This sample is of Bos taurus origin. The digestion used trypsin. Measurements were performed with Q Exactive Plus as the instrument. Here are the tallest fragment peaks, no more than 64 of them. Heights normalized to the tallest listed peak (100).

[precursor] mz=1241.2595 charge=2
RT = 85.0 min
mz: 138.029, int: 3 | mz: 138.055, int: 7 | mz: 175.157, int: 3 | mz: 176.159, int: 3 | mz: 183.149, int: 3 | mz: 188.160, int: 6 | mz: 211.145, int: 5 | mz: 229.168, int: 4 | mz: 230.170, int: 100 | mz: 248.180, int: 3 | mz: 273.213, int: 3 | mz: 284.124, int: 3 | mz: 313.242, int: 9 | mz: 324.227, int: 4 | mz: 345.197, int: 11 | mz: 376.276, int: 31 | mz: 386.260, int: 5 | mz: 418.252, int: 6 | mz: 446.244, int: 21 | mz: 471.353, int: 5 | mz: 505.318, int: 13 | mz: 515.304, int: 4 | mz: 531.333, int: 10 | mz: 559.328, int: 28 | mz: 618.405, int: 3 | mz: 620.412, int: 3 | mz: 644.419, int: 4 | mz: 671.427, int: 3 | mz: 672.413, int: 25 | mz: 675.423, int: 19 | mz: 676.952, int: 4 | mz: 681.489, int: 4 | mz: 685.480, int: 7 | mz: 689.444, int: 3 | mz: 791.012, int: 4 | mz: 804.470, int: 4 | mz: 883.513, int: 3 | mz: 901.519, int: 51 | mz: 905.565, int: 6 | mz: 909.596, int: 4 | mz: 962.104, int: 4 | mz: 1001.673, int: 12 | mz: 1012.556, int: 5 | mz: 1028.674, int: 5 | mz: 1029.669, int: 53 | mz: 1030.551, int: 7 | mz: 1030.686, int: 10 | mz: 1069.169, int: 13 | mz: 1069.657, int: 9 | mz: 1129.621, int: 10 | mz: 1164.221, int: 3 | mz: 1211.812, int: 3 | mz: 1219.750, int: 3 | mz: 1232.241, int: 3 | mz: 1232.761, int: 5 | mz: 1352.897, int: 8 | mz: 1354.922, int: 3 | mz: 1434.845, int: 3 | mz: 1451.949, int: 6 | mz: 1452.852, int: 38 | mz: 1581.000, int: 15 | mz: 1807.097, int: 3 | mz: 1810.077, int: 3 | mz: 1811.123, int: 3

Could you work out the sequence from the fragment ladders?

For the precursor at m/z 1241.2595 in charge state 2+, the neutral mass is 2480.504 Da.

y ladder, starting at 19.018 for water plus a proton, read from the C-terminus:
y1 376.276: +357.258 = K(+229.16)
y2 505.318: +129.042 = E
y3 618.405: +113.087 = L/I
y4 675.423: +57.018 = G
y5 804.470: +129.047 = E
y6 901.519: +97.049 = P
y7 1030.551: +129.032 = E
y8 1129.621: +99.070 = V
y(n) 1452.852: +323.231 = a gap of unknown composition
From the final y ion to the whole peptide (MH+): 1028.66 = a gap of unknown composition

From the N-terminus, the b series, with one proton (1.007) as its origin:
b1 345.197: +344.190 = D with the terminal +229.16
b2 446.244: +101.047 = T
b3 559.328: +113.084 = L/I
b4 672.413: +113.085 = L/I
b5 1029.669: +357.256 = K(+229.16)
b(n) 1352.897: +323.228 = a gap of unknown composition
b(n) 1451.949: +99.052 = V
b(n) 1581.000: +129.051 = E
b(n) 1807.097: +226.097 = a gap that may be E + P (this step gives no order)

Result: [TMT6plex]-DTLLK[TMT6plex][323.228]VEPEGLEK[TMT6plex], incomplete where a mass is shown. L is written for L/I.

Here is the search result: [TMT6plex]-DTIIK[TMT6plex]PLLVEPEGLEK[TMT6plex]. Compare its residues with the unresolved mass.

The gap of 323.228 is PLL, calculated 323.221.
Whole peptide: calculated 2480.507 Da, measured 2480.504.

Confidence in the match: high
Peaks accounted for: internal PL-CO 183.149 | internal PL 211.145 | cleaved tag 230.170 | internal PEG 284.124 | internal PLL 324.227 | b1 345.197 | y1 376.276 | a2 418.252 | b2 446.244 | y2 505.318 | a3 531.333 | b3 559.328 | y3 618.405 | a4 644.419 | b4 672.413 | y4 675.423 | b8^2 676.952 | internal IIK[TMT6plex]P 681.489 | internal TIIK[TMT6plex] 685.480 | b10^2 791.012 | y5 804.470 | y6-H2O 883.513 | y6 901.519 | y12^2 905.565 | y13^2 962.104 | a5 1001.673 | y7-H2O 1012.556 | b5 1029.669 | y7 1030.551 | y15^2 1069.169 | y8 1129.621 | parent-H2O^2 1232.241 | parent-NH3^2 1232.761 | b8 1352.897 | y11-H2O 1434.845 | b9 1451.949 | y11 1452.852 | b10 1581.000 | b12 1807.097